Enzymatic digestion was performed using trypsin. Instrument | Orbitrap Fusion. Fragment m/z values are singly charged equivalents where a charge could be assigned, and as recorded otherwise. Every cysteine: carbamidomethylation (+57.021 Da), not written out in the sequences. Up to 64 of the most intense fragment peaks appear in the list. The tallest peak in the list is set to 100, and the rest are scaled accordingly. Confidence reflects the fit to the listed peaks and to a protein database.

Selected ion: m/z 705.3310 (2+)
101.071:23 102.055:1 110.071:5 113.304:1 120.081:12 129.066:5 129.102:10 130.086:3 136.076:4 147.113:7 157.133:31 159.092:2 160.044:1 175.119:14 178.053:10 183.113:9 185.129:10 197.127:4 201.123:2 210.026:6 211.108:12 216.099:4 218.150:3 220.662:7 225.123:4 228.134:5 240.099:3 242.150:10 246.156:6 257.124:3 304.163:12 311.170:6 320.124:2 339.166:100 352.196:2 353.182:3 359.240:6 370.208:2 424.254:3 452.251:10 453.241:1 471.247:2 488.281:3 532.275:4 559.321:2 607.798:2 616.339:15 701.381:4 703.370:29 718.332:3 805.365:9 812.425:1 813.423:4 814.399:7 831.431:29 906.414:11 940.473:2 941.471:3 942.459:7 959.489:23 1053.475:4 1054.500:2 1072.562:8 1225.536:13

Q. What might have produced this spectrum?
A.
1. AIGDFTSADIDER (confident, 99%)

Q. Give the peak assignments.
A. 102.055 (imm(E)); 120.081 (imm(F)); 157.133 (a2); 175.119 (y1); 185.129 (b2); 242.150 (b3); 304.163 (y2); 320.124 (GDF internal); 339.166 (b4-H2O); 532.275 (y4); 718.332 (y6); 805.365 (y7); 906.414 (y8); 1053.475 (y9); 1225.536 (y11)